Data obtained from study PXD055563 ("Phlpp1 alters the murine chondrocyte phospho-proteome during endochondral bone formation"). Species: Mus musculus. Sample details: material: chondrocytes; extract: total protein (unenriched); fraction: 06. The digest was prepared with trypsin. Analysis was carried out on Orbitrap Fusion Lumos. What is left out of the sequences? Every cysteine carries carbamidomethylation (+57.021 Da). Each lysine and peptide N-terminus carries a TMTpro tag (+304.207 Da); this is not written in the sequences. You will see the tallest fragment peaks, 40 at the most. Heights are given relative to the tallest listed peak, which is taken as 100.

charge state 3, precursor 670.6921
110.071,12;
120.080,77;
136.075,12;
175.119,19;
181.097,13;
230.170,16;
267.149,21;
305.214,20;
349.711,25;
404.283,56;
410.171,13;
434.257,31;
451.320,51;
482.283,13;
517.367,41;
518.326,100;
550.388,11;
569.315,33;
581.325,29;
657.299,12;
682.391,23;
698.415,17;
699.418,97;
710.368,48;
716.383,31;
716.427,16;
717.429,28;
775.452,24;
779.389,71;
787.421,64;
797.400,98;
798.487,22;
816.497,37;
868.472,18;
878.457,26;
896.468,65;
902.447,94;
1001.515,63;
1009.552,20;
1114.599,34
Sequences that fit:
1. EFESVLVDAFSHVAR | high, 99%
Modifications: only the fixed ones
Elemental formula: C85[13C]7H141N21[15N]2O27
Error: +0.1 ppm
Cleavages seen: 12 of 14
Protein match: Regulation of nuclear pre-mRNA domain-containing protein 1B (Rprd1b, Q9CSU0)
Position in protein: 80-94
Marked peaks: {"110.071": "immonium H", "120.080": "immonium F", "175.119": "y1", "305.214": "cleaved tag", "434.257": "b1", "482.283": "y4", "569.315": "y5", "581.325": "b2", "710.368": "b3", "716.383": "y6", "779.389": "b4-H2O", "787.421": "y7", "797.400": "b4", "868.472": "a5", "878.457": "b5-H2O", "896.468": "b5", "902.447": "y8", "1001.515": "y9", "1009.552": "b6", "1114.599": "y10"}